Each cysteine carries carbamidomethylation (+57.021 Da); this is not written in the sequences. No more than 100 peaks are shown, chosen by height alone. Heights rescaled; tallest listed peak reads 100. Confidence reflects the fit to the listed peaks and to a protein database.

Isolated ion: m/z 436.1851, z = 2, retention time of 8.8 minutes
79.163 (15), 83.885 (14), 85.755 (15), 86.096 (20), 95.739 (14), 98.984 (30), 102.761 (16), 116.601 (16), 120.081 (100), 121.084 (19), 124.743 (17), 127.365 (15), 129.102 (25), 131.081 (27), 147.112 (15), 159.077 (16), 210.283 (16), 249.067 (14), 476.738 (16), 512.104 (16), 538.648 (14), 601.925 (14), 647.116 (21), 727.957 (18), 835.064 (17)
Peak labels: y1 147.112 | b2 159.077 | y1-H2O 129.102 | a2 131.081 | immonium F 120.081 | immonium F M+1 121.084
Likeliest peptide: ASGSCDFK, probability 90%
PTMs: only the fixed ones; Molecular formula: C35H54N10O14S; Precursor mass error: +1.7 ppm; Backbone bonds with an ion: 2 of 7

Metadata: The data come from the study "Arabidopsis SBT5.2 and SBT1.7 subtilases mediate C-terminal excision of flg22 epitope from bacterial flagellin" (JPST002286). Recorded for this sample: organism: Arabidopsis thaliana; strain: Columbia; material: native 2D gel piece of submerged culture medium; genotype: wild type; medium: B5 liquid medium with 1% sucrose; extract: in-gel Lys-C/trypsin digest. Enzyme: trypsin. Peptides were fragmented with HCD and the spectra were recorded on Q Exactive.